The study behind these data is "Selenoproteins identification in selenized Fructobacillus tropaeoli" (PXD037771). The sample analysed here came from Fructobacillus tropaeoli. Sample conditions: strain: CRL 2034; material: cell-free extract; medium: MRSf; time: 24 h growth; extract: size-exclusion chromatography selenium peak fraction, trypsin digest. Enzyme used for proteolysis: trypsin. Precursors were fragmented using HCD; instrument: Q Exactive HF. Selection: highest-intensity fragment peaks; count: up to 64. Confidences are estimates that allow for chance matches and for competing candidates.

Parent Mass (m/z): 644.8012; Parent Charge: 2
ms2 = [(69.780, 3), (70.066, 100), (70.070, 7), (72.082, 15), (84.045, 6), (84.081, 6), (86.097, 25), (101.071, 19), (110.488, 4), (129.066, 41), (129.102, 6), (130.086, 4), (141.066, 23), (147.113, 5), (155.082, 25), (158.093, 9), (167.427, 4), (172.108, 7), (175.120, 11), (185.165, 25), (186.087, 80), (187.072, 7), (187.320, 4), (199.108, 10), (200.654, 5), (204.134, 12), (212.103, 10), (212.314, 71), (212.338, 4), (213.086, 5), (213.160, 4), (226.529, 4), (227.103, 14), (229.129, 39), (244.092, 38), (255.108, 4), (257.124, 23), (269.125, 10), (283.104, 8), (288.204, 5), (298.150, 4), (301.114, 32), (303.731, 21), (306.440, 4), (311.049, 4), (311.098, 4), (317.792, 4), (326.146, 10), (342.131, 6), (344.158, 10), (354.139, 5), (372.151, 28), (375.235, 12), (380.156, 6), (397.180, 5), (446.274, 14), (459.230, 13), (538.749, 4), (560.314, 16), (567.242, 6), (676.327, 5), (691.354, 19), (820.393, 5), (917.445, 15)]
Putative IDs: {"AGGADPEMNASLR": 0.99}
Mods: none; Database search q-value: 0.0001; Protein: Probable transcriptional regulatory protein FTRO_0012340 (FTRO_0012340, A0A3F3H6B3); Precursor neutral mass: 1287.588 Da; Stretches of unproven order: A1-G2
Fragment matches:
  70.066 imm P
  84.045 imm E-H2O
  86.097 imm L/I
  101.071 a2
  129.066 b2
  158.093 a3
  175.120 y1
  186.087 b3
  187.072 int(AD)
  199.108 int(PE-CO)
  213.086 int(DP)
  227.103 int(PE)
  229.129 a4
  244.092 int(GAD)
  257.124 b4
  288.204 y2
  301.114 int(GGAD)
  342.131 int(DPE)
  344.158 a5
  354.139 b5-H2O
  372.151 b5
  375.235 y3
  446.274 y4
  459.230 y8++
  560.314 y5
  691.354 y6
  820.393 y7
  917.445 y8